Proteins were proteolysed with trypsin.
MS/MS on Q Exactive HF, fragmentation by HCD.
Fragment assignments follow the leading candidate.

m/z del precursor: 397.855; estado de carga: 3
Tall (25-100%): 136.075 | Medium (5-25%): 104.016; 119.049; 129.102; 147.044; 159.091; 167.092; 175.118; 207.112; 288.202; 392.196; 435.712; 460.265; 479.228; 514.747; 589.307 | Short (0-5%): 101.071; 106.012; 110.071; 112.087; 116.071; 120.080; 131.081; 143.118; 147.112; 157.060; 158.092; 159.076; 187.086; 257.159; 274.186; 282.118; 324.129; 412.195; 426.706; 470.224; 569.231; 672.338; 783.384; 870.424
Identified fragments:
175.118: y1
274.186: y2
460.265: y3
589.307: y4
783.384: y5
392.196: y5 2+
870.424: y6
435.712: y6 2+
479.228: y7 2+
514.747: y8 2+
158.092: y1-NH3
257.159: y2-NH3
426.706: y6-H2O 2+
470.224: y7-H2O 2+
207.112: a2
131.081: internal-AS-CO
159.076: internal-AS
282.118: internal-SH[Carbamidomethyl]
324.129: internal-H[Carbamidomethyl]E
110.071: H immonium
112.087: R-NH3 immonium
136.075: Y immonium
159.091: W immonium
Ranking:
#1 YASSH[Carbamidomethyl]EWVR 90%
Chemical formula: C53H74N16O16
Monoisotopic mass: 1190.5469 Da
Matched intensity: 75%
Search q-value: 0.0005
Residues the ladder does not order: none